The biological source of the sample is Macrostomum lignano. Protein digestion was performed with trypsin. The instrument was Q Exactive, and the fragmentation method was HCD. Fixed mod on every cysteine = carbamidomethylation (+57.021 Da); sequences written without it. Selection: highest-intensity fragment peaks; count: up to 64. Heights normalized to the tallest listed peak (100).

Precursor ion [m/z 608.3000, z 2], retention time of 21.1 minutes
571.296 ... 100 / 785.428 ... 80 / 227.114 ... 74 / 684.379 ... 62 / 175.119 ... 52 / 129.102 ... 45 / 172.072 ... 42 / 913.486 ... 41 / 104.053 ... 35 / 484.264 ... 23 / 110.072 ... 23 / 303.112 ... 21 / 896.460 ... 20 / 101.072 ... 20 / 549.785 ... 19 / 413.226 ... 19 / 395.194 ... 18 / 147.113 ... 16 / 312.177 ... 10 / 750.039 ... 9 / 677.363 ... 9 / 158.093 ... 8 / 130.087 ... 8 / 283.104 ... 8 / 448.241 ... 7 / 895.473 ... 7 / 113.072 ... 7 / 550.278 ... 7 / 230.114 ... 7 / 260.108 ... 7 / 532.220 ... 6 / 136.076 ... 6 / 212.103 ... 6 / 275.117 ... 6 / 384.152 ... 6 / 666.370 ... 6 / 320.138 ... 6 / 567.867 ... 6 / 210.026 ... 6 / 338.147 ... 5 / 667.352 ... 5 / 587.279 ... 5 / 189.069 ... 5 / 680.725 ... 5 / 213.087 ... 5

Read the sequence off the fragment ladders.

Taking the precursor at m/z 608.3000 with its charge of 2+, we get a neutral mass of 1214.585 Da.

y series, C-terminal residue first, counted from water plus a proton (19.018):
y1 175.119: +156.101 = R
y2 312.177: +137.058 = H
y3 413.226: +101.049 = T
y4 484.264: +71.038 = A
y5 571.296: +87.032 = S
y6 684.379: +113.083 = L/I
y7 785.428: +101.049 = T
y8 913.486: +128.058 = Q
Difference between MH+ and the last y ion: 302.11 = an unread stretch

b ladder (N-terminus first), start = proton (1.007):
b ion 172.072: +171.065 = a gap consistent with G + N
b ion 303.112: +131.040 = M
b ion 532.220: +229.108 = a gap consistent with Q + T

Putting the steps together: [171.065 Da]MQTLSATHR. This is not a full sequence. Mass does not tell L from I, so L stands for either.

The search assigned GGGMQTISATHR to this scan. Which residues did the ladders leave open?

- GGG: calculated 171.064, observed 171.065
Total: 1214.583 Da calculated, 1214.585 Da from the precursor.

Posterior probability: 99%
What each peak is: 571.296 -> y5, 785.428 -> y7, 684.379 -> y6, 175.119 -> y1, 172.072 -> b3, 913.486 -> y8, 104.053 -> immonium M, 484.264 -> y4, 110.072 -> immonium H, 303.112 -> b4, 896.460 -> y8-NH3, 101.072 -> immonium Q, 413.226 -> y3, 312.177 -> y2, 158.093 -> y1-NH3, 448.241 -> y8-H2O++, 895.473 -> y8-H2O, 230.114 -> internal QT, 260.108 -> internal MQ, 532.220 -> b6, 212.103 -> internal QT-H2O, 275.117 -> a4, 666.370 -> y6-H2O, 667.352 -> y6-NH3, 189.069 -> internal GM